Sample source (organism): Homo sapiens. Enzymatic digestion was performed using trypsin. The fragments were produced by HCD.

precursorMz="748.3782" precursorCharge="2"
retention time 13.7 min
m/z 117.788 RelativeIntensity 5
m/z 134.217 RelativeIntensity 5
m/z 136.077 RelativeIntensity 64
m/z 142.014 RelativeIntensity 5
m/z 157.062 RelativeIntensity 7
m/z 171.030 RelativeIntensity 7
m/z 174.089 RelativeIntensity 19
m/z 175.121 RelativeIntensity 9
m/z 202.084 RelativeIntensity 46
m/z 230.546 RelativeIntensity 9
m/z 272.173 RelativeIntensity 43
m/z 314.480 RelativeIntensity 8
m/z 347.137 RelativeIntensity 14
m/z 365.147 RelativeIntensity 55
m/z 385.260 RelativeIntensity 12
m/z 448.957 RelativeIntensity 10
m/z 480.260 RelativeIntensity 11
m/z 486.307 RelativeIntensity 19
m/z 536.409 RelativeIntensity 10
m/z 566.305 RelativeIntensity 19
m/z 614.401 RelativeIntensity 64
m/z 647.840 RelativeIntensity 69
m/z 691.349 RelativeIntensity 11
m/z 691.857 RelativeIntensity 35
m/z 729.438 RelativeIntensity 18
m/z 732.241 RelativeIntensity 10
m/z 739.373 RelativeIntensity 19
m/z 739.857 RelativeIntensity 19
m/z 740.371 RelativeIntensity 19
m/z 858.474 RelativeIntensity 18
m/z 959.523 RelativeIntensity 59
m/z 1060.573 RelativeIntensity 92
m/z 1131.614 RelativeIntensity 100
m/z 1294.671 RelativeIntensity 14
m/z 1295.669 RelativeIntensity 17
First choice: NSYATTEN[+0.9840]KTLPR, probability 99%
Elemental formula: C63H102N18O24 | Calculated monoisotopic mass: 1494.7314 Da | Intensity explained: 86% | Bond coverage: 12 of 12 | From protein: BAR/IMD domain-containing adapter protein 2 (BAIAP2, Q9UQB8) | Residues: 351-363 | Species: Homo sapiens | Neutral mass: 1494.742 Da | Residues the ladder does not order: none
Peak assignments:
m/z 117.788 RelativeIntensity 5 annotation none
m/z 134.217 RelativeIntensity 5 annotation none
m/z 136.077 RelativeIntensity 64 annotation Y immonium
m/z 142.014 RelativeIntensity 5 annotation none
m/z 157.062 RelativeIntensity 7 annotation none
m/z 171.030 RelativeIntensity 7 annotation none
m/z 174.089 RelativeIntensity 19 annotation a2+
m/z 175.121 RelativeIntensity 9 annotation y1+
m/z 202.084 RelativeIntensity 46 annotation b2+
m/z 230.546 RelativeIntensity 9 annotation none
m/z 272.173 RelativeIntensity 43 annotation y2+
m/z 314.480 RelativeIntensity 8 annotation none
m/z 347.137 RelativeIntensity 14 annotation b3-H2O+
m/z 365.147 RelativeIntensity 55 annotation b3+
m/z 385.260 RelativeIntensity 12 annotation y3+
m/z 448.957 RelativeIntensity 10 annotation none
m/z 480.260 RelativeIntensity 11 annotation y8++
m/z 486.307 RelativeIntensity 19 annotation y4+
m/z 536.409 RelativeIntensity 10 annotation none
m/z 566.305 RelativeIntensity 19 annotation y10++
m/z 614.401 RelativeIntensity 64 annotation y5+
m/z 647.840 RelativeIntensity 69 annotation y11++
m/z 691.349 RelativeIntensity 11 annotation y12++
m/z 691.857 RelativeIntensity 35 annotation none
m/z 729.438 RelativeIntensity 18 annotation y6+
m/z 732.241 RelativeIntensity 10 annotation none
m/z 739.373 RelativeIntensity 19 annotation prec-H2O++
m/z 739.857 RelativeIntensity 19 annotation prec-NH3++
m/z 740.371 RelativeIntensity 19 annotation none
m/z 858.474 RelativeIntensity 18 annotation y7+
m/z 959.523 RelativeIntensity 59 annotation y8+
m/z 1060.573 RelativeIntensity 92 annotation y9+
m/z 1131.614 RelativeIntensity 100 annotation y10+
m/z 1294.671 RelativeIntensity 14 annotation y11+
m/z 1295.669 RelativeIntensity 17 annotation y11+ 13C